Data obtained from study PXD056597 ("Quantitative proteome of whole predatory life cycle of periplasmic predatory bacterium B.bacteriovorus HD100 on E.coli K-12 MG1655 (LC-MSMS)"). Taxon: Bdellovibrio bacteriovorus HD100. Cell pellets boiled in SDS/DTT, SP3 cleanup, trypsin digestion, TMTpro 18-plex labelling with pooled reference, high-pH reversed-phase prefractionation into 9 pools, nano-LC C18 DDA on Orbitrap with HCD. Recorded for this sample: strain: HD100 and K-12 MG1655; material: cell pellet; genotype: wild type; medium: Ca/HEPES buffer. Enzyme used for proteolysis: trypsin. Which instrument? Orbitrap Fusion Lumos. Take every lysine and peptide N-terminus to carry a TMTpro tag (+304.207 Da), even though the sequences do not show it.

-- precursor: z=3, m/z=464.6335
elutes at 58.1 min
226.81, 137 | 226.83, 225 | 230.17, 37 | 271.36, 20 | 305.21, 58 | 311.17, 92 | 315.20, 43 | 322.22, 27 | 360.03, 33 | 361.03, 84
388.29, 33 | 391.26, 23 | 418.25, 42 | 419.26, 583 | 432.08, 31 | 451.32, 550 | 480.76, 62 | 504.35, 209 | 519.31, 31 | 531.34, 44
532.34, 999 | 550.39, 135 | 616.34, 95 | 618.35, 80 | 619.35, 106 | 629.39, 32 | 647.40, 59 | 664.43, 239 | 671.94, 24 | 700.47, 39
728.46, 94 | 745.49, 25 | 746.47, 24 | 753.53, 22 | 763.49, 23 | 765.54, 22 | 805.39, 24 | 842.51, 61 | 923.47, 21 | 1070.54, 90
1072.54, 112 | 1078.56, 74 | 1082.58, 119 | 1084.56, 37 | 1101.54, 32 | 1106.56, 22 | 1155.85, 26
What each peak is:
mz,ion
305.21,intact tag
311.17,PVN internal
391.26,a1+
419.26,b1+
451.32,y1+
504.35,a2+
532.34,b2+
550.39,y2+
629.39,b3+
647.40,y3-NH3+
664.43,y3+
700.47,a4+
728.46,b4+
746.47,y4-NH3+
763.49,y4+
842.51,b5+
Possible identities:
  NIPVNVK (99%)
PTMs: only the fixed ones
Chemical formula: C51[13C]14H112N12[15N]4O16
Precursor mass error: -0.5 ppm
Intensity explained: 64%
Protein: Uncharacterized protein (Bd0641, Q6MQ44)
Location: 236-242
Observed mass: 1390.879 Da
Residues the ladder does not order: none